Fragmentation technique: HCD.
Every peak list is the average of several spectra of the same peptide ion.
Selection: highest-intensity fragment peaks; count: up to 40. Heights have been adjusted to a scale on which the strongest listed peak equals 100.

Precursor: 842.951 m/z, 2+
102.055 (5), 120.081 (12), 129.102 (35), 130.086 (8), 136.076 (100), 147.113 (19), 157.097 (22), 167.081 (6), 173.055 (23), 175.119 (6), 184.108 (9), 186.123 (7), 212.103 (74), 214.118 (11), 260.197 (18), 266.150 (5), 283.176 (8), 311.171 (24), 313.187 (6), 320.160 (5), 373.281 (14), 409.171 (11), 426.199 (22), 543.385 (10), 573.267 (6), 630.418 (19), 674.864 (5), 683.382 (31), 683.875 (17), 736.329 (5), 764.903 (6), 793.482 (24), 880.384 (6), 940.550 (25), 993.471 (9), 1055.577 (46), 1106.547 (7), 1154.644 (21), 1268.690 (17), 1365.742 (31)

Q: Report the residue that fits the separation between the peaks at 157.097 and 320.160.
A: Peak-to-peak difference 163.063; matches tyrosine (Y), residue mass 163.063.

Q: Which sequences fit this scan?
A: [Carbamyl]-LYPNVDFYSGIILK
Probability correct: 99%
Competing matches: none in contention

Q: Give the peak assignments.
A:
- imm Y, 136.076
- internal PN, 212.103
- y9, 1055.577
- a1, 129.102
- y12, 1365.742
- y8, 940.550
- internal PNV, 311.171
- y7, 793.482
- internal PNVD, 426.199
- b1, 157.097
- y10, 1154.644
- y1, 147.113
- y6, 630.418
- y2, 260.197
- y11, 1268.690
- y3, 373.281
- imm F, 120.081
- internal NV, 214.118
- y5, 543.385
- internal PN-28, 184.108
- y1-17, 130.086
- internal NV-28, 186.123
- internal PNVDF, 573.267
- y13^2, 764.903
- b2, 320.160
- internal PNVDFY, 736.329
- y12-17^2, 674.864

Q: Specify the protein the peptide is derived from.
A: Citrate synthase (gltA, P0ABH7), residues 358 to 371.